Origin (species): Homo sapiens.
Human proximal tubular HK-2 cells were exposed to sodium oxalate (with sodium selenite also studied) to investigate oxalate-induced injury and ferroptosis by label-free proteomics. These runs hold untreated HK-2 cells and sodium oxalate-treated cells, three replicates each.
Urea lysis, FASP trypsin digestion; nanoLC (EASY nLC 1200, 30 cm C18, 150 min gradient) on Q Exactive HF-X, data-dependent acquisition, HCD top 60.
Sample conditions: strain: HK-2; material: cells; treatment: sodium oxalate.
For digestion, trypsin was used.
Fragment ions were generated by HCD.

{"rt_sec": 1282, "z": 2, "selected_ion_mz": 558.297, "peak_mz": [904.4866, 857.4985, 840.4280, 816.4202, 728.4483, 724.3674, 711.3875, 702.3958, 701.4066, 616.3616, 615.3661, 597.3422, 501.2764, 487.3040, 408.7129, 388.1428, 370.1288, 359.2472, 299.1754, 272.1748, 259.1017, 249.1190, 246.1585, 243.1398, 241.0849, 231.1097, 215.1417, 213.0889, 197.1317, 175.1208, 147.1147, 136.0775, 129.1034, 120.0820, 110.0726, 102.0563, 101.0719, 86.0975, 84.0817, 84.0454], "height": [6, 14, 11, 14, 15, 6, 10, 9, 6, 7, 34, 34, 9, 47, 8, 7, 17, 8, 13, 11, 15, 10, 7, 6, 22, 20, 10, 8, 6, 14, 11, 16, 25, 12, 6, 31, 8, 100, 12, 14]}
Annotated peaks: 84.0454 imm E-H2O | 86.0975 imm L/I | 101.0719 imm Q | 102.0563 a1 | 175.1208 y1 | 241.0849 b2-H2O | 246.1585 y2 | 299.1754 internal LQG | 359.2472 y3 | 370.1288 b3-H2O | 388.1428 b3 | 487.3040 y5 | 615.3661 y6 | 728.4483 y7 | 857.4985 y8
What it could be:
1) EEELQGALAR 99%
Theoretical neutral mass: 1114.5619 Da
Species: Homo sapiens
Stretches of unproven order: G6-A7